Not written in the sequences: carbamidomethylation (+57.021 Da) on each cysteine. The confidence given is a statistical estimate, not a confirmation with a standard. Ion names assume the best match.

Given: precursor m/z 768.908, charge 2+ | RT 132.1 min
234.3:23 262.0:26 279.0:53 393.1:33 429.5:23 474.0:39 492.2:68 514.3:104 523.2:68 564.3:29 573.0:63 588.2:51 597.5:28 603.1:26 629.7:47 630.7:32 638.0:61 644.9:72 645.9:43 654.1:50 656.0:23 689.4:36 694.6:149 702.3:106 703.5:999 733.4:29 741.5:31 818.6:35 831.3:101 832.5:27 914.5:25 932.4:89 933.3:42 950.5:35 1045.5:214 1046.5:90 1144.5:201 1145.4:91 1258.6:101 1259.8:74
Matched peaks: 279.0 is y2+; 393.1 is y3+; 492.2 is y4+; 514.3 is b9-H2O++; 523.2 is b9++; 588.2 is y5-NH3+; 603.1 is b5+; 689.4 is y6-NH3+; 702.3 is b6+; 703.5 is b12++; 831.3 is b7+; 832.5 is b7+ iso1; 914.5 is b8-H2O+; 932.4 is b8+; 933.3 is b8+ iso1; 1045.5 is b9+; 1046.5 is b9+ iso1; 1144.5 is b10+; 1145.4 is b10+ iso1; 1258.6 is b11+
Best candidate: DVRTMVETIVNFI (99%)
Elemental formula: C68H113N17O21S
Calculated mass: 1535.8018 Da
Explained intensity: 73%
Bonds covered: 8 of 12
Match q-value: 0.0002
Observed mass: 1535.801 Da

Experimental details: The biological material was derived from Schizosaccharomyces pombe OY26. Cleavage enzyme: Asp-N. Instrument: LTQ Orbitrap Elite (fragmentation by CID). MS2 resolution: low (0.5 m/z tolerance).